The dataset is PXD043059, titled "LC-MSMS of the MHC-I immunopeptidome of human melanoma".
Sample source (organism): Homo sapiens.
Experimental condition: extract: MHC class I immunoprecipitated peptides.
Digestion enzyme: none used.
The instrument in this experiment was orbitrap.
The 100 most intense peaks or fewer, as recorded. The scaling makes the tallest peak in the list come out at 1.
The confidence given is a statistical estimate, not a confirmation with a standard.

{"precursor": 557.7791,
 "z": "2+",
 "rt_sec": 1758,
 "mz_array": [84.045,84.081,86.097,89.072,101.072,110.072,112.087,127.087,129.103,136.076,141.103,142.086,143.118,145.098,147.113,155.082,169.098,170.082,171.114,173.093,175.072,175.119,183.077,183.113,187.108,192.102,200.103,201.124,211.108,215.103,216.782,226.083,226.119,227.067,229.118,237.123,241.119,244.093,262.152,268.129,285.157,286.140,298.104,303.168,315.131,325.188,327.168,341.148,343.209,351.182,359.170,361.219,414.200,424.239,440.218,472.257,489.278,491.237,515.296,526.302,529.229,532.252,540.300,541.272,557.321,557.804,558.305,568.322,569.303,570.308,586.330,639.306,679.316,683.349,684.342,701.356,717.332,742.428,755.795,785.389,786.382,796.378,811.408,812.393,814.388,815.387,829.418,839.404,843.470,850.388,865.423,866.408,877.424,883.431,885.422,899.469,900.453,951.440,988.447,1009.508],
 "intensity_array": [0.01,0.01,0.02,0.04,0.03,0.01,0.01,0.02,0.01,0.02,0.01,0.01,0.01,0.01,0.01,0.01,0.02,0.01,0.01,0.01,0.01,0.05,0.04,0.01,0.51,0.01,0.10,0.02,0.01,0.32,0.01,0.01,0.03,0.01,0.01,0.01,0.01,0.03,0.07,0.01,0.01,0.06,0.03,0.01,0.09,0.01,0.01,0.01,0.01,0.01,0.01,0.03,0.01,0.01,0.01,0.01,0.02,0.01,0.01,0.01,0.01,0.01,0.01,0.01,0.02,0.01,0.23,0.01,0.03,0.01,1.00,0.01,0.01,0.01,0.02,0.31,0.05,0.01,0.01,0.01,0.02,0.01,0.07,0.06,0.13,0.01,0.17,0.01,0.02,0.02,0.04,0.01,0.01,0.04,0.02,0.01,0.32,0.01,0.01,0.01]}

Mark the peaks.
84.045 is imm. Q-NH3; 101.072 is imm. Q; 112.087 is imm. R-NH3; 143.118 is int. VA-CO; 171.114 is int. VA; 175.119 is y1; 187.108 is a2; 200.103 is int. AQ; 215.103 is b2; 226.119 is int. PQ; 244.093 is int. QD; 262.152 is y2; 268.129 is b3-H2O; 285.157 is y5-NH3^2; 286.140 is b3; 315.131 is int. AQD; 325.188 is int. PQV; 341.148 is int. QDP; 343.209 is y3-H2O; 351.182 is y6^2; 361.219 is y3; 414.200 is b4; 440.218 is int. DPQV; 489.278 is y4; 529.229 is b5; 568.322 is y5-H2O; 569.303 is y5-NH3; 570.308 is y5-NH3+i; 586.330 is y5; 683.349 is y6-H2O; 701.356 is y6; 811.408 is y7-H2O; 812.393 is y7-NH3; 829.418 is y7; 883.431 is y8-NH3; 900.453 is y8

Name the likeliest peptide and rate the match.
* DVAQDPQVSR (confidence 0.99)

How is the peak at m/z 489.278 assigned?
m/z 489.278 represents y4, namely the last 4 residues (QVSR), charge 1+.

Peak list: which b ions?
b2, b3, b4 and b5.